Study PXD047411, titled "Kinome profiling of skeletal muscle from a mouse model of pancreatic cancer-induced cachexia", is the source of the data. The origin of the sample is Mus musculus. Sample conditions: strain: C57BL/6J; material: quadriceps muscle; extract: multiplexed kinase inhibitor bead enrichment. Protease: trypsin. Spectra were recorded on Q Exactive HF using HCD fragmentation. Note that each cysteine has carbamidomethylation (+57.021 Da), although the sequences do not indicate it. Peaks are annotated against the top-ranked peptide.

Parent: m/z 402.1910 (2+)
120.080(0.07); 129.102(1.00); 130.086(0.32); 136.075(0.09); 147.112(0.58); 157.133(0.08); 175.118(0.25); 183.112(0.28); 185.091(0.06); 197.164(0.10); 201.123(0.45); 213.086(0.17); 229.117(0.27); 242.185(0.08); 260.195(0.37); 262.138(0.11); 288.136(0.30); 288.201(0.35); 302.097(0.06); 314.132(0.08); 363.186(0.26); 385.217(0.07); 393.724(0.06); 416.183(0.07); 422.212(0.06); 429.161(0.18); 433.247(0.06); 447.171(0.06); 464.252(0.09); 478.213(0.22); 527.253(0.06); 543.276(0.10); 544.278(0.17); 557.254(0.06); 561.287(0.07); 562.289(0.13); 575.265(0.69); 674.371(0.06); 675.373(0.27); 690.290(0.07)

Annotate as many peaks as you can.
147.112	y1 +K
262.138	y2 +D
363.186	y3 +T
478.213	y4 +D
575.265	y5 +P
288.136	y5^2+
690.290	y6 +D
229.117	b2 +LD
129.102	y1-H2O
130.086	y1-NH3
557.254	y5-H2O
201.123	a2
185.091	internal DP-CO
213.086	internal DP
314.132	internal PDT
429.161	internal DPDT

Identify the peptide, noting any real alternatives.
LDPDTDK
Reliability: 99%

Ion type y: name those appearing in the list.
y1, y2, y3, y4, y5 and y6.

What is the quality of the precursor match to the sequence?
The error is -4.2 ppm relative to the theoretical m/z of 402.1927.

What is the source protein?
Titin (Ttn, A2ASS6), residues 15711 to 15717.

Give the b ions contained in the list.
b2.